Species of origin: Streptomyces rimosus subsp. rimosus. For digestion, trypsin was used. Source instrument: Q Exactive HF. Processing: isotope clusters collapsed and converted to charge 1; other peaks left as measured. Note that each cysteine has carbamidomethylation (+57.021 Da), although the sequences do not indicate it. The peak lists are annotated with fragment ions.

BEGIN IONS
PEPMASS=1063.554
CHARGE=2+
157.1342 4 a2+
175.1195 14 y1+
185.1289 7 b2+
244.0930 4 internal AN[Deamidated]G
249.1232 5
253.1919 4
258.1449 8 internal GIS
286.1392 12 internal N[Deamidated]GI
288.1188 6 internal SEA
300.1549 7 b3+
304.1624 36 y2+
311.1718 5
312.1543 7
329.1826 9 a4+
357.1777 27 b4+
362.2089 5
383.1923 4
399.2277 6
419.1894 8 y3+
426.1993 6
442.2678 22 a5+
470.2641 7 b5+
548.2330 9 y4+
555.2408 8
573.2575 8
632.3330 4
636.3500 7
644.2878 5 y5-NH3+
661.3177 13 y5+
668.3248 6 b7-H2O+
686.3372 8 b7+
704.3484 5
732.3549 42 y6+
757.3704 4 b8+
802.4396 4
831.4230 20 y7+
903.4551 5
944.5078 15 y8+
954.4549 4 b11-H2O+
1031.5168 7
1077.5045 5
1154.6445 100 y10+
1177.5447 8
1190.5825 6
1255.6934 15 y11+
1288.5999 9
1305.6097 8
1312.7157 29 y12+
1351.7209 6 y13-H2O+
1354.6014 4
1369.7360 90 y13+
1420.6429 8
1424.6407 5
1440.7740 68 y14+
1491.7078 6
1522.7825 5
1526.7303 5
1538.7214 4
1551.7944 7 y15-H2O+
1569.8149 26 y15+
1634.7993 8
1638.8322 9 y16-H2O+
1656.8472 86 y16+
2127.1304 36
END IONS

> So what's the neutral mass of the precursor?
2125.093 Da, from (m/z − 1.00728) × 2.

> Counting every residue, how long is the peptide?
Its length is 21 residues.

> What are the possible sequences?
LAN[Deamidated]GISEAGGTPLLVALEDER 99%